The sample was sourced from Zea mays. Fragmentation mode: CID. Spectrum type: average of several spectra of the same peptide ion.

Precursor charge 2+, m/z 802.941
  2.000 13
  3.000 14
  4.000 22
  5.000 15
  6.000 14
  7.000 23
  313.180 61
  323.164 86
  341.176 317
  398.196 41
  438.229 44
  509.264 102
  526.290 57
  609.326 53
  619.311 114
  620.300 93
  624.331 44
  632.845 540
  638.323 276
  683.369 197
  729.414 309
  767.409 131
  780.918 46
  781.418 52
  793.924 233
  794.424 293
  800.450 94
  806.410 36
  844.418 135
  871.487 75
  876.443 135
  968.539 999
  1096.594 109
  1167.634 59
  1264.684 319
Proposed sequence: APATPAQPAAPATSVVR
Probability correct: 99%
Not ruled out: n/a
Matched intensity: 85%; Bonds covered: 9 of 16
Assignments:
  2.000 13 = unknown
  3.000 14 = unknown
  4.000 22 = unknown
  5.000 15 = unknown
  6.000 14 = unknown
  7.000 23 = unknown
  313.180 61 = a4
  323.164 86 = b4-H2O
  341.176 317 = b4
  398.196 41 = TPAQ internal
  438.229 44 = b5
  509.264 102 = b6
  526.290 57 = unknown
  609.326 53 = unknown
  619.311 114 = b7-H2O
  620.300 93 = b7-NH3
  624.331 44 = y13-NH3++
  632.845 540 = y13++
  638.323 276 = unknown
  683.369 197 = y14++
  729.414 309 = y7
  767.409 131 = y16++
  780.918 46 = unknown
  781.418 52 = unknown
  793.924 233 = precursor-H2O++
  794.424 293 = precursor-H2O++ 13C
  800.450 94 = y8
  806.410 36 = unknown
  844.418 135 = unknown
  871.487 75 = y9
  876.443 135 = b10
  968.539 999 = y10
  1096.594 109 = y11
  1167.634 59 = y12
  1264.684 319 = y13